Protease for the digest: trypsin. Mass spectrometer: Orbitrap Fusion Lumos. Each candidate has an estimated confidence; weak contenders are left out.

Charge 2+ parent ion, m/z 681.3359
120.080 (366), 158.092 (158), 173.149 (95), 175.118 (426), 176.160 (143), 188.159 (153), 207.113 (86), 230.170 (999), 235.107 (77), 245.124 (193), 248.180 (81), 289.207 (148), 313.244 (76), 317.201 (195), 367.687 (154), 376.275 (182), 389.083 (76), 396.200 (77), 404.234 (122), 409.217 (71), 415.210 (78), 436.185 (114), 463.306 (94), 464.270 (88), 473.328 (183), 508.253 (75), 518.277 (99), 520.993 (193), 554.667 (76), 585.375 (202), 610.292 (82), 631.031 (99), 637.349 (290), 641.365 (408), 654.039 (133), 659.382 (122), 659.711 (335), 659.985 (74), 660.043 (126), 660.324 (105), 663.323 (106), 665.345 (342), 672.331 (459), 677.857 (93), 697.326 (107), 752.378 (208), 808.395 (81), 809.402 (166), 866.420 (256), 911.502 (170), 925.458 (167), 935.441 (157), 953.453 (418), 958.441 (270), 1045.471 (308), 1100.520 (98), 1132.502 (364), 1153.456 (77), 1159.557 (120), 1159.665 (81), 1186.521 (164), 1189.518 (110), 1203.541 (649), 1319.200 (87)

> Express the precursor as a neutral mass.
It comes to 1360.657 Da, via (m/z − 1.00728) × 2.

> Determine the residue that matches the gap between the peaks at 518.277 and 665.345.
For a gap of 147.068, the match is phenylalanine (F), with residue mass 147.068.

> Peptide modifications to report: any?
Yes, modified as follows: a TMT 6/10/11-plex tag on the N-terminus.

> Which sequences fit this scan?
[TMT6plex]-SSGGFSGGSFSR
Certainty: very strong

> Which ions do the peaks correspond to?
120.080 is Imm-F | 158.092 is y1-NH3 | 175.118 is y1 | 230.170 is intact tag | 245.124 is y2-NH3 | 289.207 is a1 | 317.201 is b1 | 404.234 is b2 | 409.217 is y3 | 518.277 is b4 | 610.292 is y6 | 637.349 is a5 | 665.345 is b5 | 672.331 is precursor-H2O^2+ | 697.326 is y7 | 752.378 is b6 | 809.402 is b7 | 866.420 is b8 | 925.458 is a9 | 935.441 is b9-H2O | 953.453 is b9 | 958.441 is y10 | 1045.471 is y11 | 1100.520 is b10

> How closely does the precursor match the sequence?
A theoretical m/z of 681.3360 puts the error at -0.1 ppm.

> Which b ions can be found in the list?
b1, b2, b4, b5, b6, b7, b8, b9 and b10.